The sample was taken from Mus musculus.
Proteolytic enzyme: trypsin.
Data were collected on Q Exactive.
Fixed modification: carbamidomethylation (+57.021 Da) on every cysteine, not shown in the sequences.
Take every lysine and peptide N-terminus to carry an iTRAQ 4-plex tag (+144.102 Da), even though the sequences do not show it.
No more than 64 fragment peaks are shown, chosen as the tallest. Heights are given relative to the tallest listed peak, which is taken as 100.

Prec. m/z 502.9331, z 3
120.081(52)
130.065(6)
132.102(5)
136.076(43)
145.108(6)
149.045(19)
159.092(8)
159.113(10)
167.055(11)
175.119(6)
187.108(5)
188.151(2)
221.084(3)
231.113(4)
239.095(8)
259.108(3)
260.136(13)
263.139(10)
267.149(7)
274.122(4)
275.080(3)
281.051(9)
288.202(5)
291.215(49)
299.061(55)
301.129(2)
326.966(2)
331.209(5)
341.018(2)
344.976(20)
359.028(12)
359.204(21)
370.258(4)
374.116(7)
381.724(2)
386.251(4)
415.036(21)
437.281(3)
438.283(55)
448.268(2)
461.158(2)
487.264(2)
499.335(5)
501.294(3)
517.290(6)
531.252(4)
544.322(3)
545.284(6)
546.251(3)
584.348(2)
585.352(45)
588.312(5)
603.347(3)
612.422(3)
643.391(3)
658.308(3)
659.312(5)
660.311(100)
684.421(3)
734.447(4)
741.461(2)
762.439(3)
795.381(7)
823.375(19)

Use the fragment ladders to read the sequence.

With m/z 502.9331 and charge 3+, the precursor has a neutral mass of 1505.777 Da.

y ladder, starting at 19.018 for water plus a proton, read from the C-terminus:
y1 291.215: +272.197 = K(+144.10)
y2 438.283: +147.068 = F
y3 585.352: +147.069 = F
y4 684.421: +99.069 = V
Taking the last y ion from MH+ leaves 822.36 = a gap, not read here

In the b series, reading runs from the N-terminus and begins at a proton (1.007):
b1 260.136: +259.129 = D with the terminal +144.10
b2 359.204: +99.068 = V
b3 545.284: +186.080 = W
b4 660.311: +115.027 = D
b5 823.375: +163.064 = Y

Matched to DVWDYVFFK, 1505.780 Da calc.

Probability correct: 99%
Matched peaks: [(660.311, "b4"), (438.283, "y2"), (120.081, "imm(F)"), (291.215, "y1"), (585.352, "y3"), (136.076, "imm(Y)"), (359.204, "b2"), (823.375, "b5"), (260.136, "b1"), (263.139, "int. YV"), (159.092, "imm(W)"), (795.381, "a5"), (517.290, "a3"), (545.284, "b3"), (145.108, "tag ion"), (331.209, "a2"), (684.421, "y4")]